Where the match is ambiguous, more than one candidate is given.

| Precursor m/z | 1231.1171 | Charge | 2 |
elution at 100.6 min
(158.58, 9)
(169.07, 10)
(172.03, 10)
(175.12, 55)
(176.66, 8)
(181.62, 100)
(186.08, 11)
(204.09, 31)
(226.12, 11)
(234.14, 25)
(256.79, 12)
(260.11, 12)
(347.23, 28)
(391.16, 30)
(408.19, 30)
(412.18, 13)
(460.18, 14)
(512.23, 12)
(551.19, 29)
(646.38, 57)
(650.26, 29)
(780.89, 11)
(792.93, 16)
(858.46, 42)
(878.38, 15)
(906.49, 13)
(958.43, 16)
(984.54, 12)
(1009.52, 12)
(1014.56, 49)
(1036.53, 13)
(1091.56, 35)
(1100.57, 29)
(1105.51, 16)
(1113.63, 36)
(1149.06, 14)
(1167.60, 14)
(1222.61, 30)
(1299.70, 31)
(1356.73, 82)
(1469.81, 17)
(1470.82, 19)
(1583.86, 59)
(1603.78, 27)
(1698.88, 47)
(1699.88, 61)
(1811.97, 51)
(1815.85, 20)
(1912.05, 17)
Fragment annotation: 234.14 y2 +SK; 347.23 y3 +L; 646.38 y6 +LGE; 858.46 y8 +PD; 1014.56 y9 +R; 1113.63 y10 +V; 1299.70 y11 +W; 1356.73 y12 +G; 1469.81 y13 +L; 1583.86 y14 +N; 1698.88 y15 +D; 1811.97 y16 +L; 906.49 y16(2+); 391.16 b3 +FDQ; 551.19 b4 +C(cam); 650.26 b5 +V; 878.38 b7 +LD; 1105.51 b9 +NL; 1603.78 b13; 1815.85 b15 +PD; 1091.56 y19-17(2+); 1149.06 b20-18(2+); 1222.61 precursor-17(2+); 260.11 internal-C(cam)V; 512.23 internal-PDLGE; 1470.82 y13+i; 1699.88 y15+i
Interpretation: FDQC(cam)VLDNLGWVRPDLGELSK
Confidence in the match: 99%
Could also be: none
Mods: carbamidomethylation on C4
Monoisotopic mass: 2460.2107 Da
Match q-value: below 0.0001
Organism: Cricetulus griseus
Order not fixed by the main ion series: F1-Q3, P14-D15, L16-E18, S20-K21

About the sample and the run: Sample origin: Cricetulus griseus. Conditions of this sample: strain: CHO-K1GS (non-antibody producing); material: cell pellet; medium: CD FortiCHO with 4 mM L-glutamine; treatment: cycloheximide before harvest; dose: 100 µg/ml for 5 min; time: 96 h (exponential phase). Proteins were proteolysed with trypsin. Mass spectrometer: Orbitrap Eclipse. Fragmentation method: HCD.